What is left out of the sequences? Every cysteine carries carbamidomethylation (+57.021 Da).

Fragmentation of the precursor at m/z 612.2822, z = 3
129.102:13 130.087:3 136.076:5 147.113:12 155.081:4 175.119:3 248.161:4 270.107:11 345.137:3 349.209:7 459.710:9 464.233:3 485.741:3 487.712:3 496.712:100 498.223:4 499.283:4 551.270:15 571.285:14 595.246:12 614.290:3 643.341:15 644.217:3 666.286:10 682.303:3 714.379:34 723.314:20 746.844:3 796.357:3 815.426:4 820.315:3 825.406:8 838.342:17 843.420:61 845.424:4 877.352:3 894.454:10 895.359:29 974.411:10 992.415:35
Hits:
#1 KAGLESGAEPGDGDSDTTK (0.99)
PTMs: none
Calculated mass: 1833.8228 Da
Error: +1.1 ppm
Explained intensity: 82%
Cleavages seen: 12 of 18
Measured neutral mass: 1833.825 Da
Order taken from the database: K1-E5, S6-G7, G13-D14
What each peak is:
129.10 → y1-H2O
130.09 → y1-NH3
147.11 → y1
155.08 → int. PG
248.16 → y2
270.11 → int. PGD
345.14 → int. ESGA
349.21 → y3
464.23 → y4
487.71 → y10-H2O++
496.71 → y10++
499.28 → b5
551.27 → y5
643.34 → b7
714.38 → b8
723.31 → y7
815.43 → a9
825.41 → b9-H2O
838.34 → y8
843.42 → b9
877.35 → y9-H2O
895.36 → y9
974.41 → y10-H2O
992.42 → y10

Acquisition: Organism(s): Homo sapiens. Sample conditions: material: peripheral blood mononuclear cell nuclear extract; treatment: none (nuclear proteome); extract: nuclear extract, FASP digest; method: label-free, SAX fractionation; fraction: SAX pH 8. Precursors were fragmented using HCD.